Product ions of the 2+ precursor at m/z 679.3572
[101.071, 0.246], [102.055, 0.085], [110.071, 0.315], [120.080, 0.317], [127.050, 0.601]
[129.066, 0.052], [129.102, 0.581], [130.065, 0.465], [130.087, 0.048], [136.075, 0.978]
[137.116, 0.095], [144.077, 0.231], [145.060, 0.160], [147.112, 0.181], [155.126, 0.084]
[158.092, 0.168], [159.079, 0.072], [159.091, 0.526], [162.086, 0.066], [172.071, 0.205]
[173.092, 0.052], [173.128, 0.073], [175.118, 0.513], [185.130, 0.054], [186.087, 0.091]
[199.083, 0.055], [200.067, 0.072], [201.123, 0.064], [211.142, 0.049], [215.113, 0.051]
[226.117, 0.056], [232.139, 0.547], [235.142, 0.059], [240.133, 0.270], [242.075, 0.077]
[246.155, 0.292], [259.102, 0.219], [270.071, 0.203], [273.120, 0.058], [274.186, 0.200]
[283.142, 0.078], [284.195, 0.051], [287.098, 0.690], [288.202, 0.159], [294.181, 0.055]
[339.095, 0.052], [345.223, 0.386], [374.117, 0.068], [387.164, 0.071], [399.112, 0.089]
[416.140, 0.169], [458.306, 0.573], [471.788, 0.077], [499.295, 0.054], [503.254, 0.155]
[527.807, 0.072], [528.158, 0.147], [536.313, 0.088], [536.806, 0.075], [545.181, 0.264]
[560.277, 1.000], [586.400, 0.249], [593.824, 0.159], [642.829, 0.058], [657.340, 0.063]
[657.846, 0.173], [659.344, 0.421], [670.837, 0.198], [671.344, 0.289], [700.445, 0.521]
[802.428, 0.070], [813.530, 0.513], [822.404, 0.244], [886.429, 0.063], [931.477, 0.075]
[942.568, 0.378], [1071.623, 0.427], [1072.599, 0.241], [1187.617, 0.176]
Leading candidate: (+57.02)-NDEELNKLLGR
How sure: 90%
Monoisotopic mass: 1356.6997 Da | Mass error: +0.1 ppm | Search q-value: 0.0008 | Observed mass: 1356.700 Da | Residues the ladder does not order: none
What each peak is:
imm E 102.055
a1 144.077
y1-NH3 158.092
b1 172.071
y1 175.118
y2-NH3 215.113
y2 232.139
a2 259.102
b2-NH3 270.071
int. LLG 284.195
b2 287.098
y3 345.223
int. DEE 374.117
b3-NH3 399.112
b3 416.140
y4 458.306
y8(2+) 471.788
b4-NH3 528.158
y9(2+) 536.313
b4 545.181
y5 586.400
y10(2+) 593.824
prec-NH3(2+) 670.837
prec-NH3(2+) M+1 671.344
y6 700.445
y7 813.530
y8 942.568
y9 1071.623

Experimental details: Sampled organism(s): Homo sapiens. The protease here was trypsin. The peptide ions were fragmented by HCD; the mass spectrometer was Q Exactive.